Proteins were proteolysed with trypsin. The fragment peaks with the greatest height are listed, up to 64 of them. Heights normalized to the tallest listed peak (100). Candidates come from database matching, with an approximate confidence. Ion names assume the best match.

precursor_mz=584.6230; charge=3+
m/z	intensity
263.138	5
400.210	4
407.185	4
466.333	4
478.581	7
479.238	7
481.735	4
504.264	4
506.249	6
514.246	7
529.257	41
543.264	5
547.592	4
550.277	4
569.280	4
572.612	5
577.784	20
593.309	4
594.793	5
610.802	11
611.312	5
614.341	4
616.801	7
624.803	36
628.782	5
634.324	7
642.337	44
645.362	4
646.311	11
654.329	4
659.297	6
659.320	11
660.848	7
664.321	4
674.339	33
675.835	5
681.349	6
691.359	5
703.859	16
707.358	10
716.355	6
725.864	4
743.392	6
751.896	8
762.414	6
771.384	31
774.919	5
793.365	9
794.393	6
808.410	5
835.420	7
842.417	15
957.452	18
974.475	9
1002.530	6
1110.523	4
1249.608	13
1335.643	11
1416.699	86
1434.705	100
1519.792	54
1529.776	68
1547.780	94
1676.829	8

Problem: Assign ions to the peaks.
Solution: y5 504.264, y10 1110.523, b4 400.210, b5 529.257, b6 642.337, b7 771.384, b8 842.417, b9 957.452, b10^2 543.264, b11^2 624.803, b12^2 674.339, b13 1434.705, b14 1547.780, b15 1676.829, y12-NH3 1335.643, b13-H2O 1416.699, b14-H2O 1529.776, a7 743.392, a14 1519.792, int. YV 263.138

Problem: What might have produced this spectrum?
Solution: KAAEEIEADKYVSIEG
Probability correct: 0.99

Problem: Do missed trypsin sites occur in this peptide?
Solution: Yes; the enzyme missed 2, after K1 and K10.